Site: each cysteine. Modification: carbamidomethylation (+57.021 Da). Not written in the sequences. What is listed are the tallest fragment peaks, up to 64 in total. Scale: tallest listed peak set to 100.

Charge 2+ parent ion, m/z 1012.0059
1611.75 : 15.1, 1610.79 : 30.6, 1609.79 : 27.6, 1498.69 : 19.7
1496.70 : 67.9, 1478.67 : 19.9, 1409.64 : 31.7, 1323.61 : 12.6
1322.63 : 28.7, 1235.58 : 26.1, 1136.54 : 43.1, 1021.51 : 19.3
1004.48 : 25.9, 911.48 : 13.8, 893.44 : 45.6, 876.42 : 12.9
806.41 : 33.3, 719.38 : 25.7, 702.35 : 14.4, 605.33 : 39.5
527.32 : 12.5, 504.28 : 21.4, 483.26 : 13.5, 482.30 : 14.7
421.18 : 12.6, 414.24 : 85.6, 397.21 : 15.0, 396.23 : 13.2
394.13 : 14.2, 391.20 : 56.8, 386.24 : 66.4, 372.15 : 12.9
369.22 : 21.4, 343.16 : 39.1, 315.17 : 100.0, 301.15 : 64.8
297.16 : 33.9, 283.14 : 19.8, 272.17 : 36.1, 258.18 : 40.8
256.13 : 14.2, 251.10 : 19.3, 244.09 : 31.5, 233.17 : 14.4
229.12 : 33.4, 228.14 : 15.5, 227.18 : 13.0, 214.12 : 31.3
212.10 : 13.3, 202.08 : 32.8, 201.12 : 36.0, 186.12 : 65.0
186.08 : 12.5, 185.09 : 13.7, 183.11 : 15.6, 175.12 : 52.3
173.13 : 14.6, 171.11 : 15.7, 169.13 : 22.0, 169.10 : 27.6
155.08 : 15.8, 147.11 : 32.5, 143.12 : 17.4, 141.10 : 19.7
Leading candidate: LSNVLSSSVDQSSNTID[-18.0106]FK - 90%
Molecular formula: C86H139N23O33
Intensity explained: 70%
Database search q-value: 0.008
Stretches of unproven order: L1-S2, D17-F18
Annotation:
1611.75 : 15.1 "unassigned", 1610.79 : 30.6 "y15 isotope", 1609.79 : 27.6 "y15", 1498.69 : 19.7 "unassigned"
1496.70 : 67.9 "y14", 1478.67 : 19.9 "y14-H2O", 1409.64 : 31.7 "y13", 1323.61 : 12.6 "unassigned"
1322.63 : 28.7 "y12", 1235.58 : 26.1 "y11", 1136.54 : 43.1 "y10", 1021.51 : 19.3 "y9"
1004.48 : 25.9 "y9-NH3", 911.48 : 13.8 "unassigned", 893.44 : 45.6 "y8", 876.42 : 12.9 "y8-NH3"
806.41 : 33.3 "y7", 719.38 : 25.7 "y6", 702.35 : 14.4 "y6-NH3", 605.33 : 39.5 "y5"
527.32 : 12.5 "b5", 504.28 : 21.4 "y4", 483.26 : 13.5 "unassigned", 482.30 : 14.7 "unassigned"
421.18 : 12.6 "unassigned", 414.24 : 85.6 "b4", 397.21 : 15.0 "b4-NH3", 396.23 : 13.2 "b4-H2O"
394.13 : 14.2 "unassigned", 391.20 : 56.8 "y3", 386.24 : 66.4 "a4", 372.15 : 12.9 "unassigned"
369.22 : 21.4 "unassigned", 343.16 : 39.1 "VDQ internal", 315.17 : 100.0 "b3", 301.15 : 64.8 "SNV internal"
297.16 : 33.9 "b3-H2O", 283.14 : 19.8 "SNV-H2O internal", 272.17 : 36.1 "unassigned", 258.18 : 40.8 "unassigned"
256.13 : 14.2 "unassigned", 251.10 : 19.3 "unassigned", 244.09 : 31.5 "DQ internal", 233.17 : 14.4 "unassigned"
229.12 : 33.4 "unassigned", 228.14 : 15.5 "unassigned", 227.18 : 13.0 "unassigned", 214.12 : 31.3 "NV internal"
212.10 : 13.3 "unassigned", 202.08 : 32.8 "SN internal", 201.12 : 36.0 "b2", 186.12 : 65.0 "NV-CO internal"
186.08 : 12.5 "unassigned", 185.09 : 13.7 "unassigned", 183.11 : 15.6 "b2-H2O", 175.12 : 52.3 "unassigned"
173.13 : 14.6 "a2", 171.11 : 15.7 "unassigned", 169.13 : 22.0 "unassigned", 169.10 : 27.6 "unassigned"
155.08 : 15.8 "unassigned", 147.11 : 32.5 "y1", 143.12 : 17.4 "unassigned", 141.10 : 19.7 "unassigned"

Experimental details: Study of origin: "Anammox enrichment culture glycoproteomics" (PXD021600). Species in the dataset: Candidatus Kuenenia stuttgartensis and Candidatus Brocadia sapporoensis. Bead-beating lysis, TCA precipitation, reduction/alkylation, trypsin digestion, HLB desalting, optional ZIC glycopeptide enrichment or in-gel digestion; nanoLC C18 on Q Exactive Plus, DDA top10 (MS2 17K or 140K resolution). Sample details: material: enrichment culture biomass. Protease for the digest: trypsin. Tandem mass spectra were obtained by HCD.